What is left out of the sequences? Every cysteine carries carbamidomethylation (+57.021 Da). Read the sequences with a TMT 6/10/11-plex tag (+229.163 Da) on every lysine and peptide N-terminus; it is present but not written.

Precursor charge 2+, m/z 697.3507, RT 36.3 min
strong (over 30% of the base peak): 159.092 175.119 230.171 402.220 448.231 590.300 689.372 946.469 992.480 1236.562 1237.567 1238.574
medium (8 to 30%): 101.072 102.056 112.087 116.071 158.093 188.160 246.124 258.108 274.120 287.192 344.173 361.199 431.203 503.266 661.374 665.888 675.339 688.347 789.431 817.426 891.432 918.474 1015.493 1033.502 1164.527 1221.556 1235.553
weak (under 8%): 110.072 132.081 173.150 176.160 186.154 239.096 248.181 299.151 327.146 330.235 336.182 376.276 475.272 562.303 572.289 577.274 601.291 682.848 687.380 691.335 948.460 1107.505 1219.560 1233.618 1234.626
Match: GDTSVQESWR - 99%
Mods: only the fixed ones
Elemental formula: C56[13C]4H93N16[15N]O21
Precursor mass error: +2.3 ppm
Intensity explained: 69%
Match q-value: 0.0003
Protein: Tyrosine-protein phosphatase non-receptor type (LOC100694996, I3KJ25)
Protein positions: 281-290
Taxon: Oreochromis niloticus
Order not fixed by the main ion series: none
Annotated peaks:
  175.119 y1
  159.092 Imm-W
  230.171 cleaved tag
  402.220 b2
  448.231 y3
  992.480 y8
  689.372 b5
  946.469 b7
  590.300 b4
  817.426 b6
  158.093 y1-17
  344.173 y2-17
  1033.502 b8
  101.072 Imm-Q
  688.347 precursor-18^2
  661.374 a5
  274.120 int(SW)
  112.087 Imm-R-17
  246.124 int(SW-28)
  287.192 b1
  361.199 y2
  1015.493 b8-18
  503.266 b3
  789.431 a6
  891.432 y7
  102.056 Imm-E
  918.474 a7
  258.108 int(QE)
  431.203 y3-17
  572.289 b4-18
  562.303 a4
  577.274 y4
  1107.505 y9
  475.272 a3

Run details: Biological source: Oreochromis niloticus niloticus. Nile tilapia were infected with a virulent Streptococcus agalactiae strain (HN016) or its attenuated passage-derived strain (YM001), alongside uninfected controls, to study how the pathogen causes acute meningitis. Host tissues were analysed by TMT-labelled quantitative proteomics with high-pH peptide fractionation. Sample conditions: fraction: 5. Proteolytic enzyme: trypsin. MS2 spectra: HCD, acquired on Q Exactive.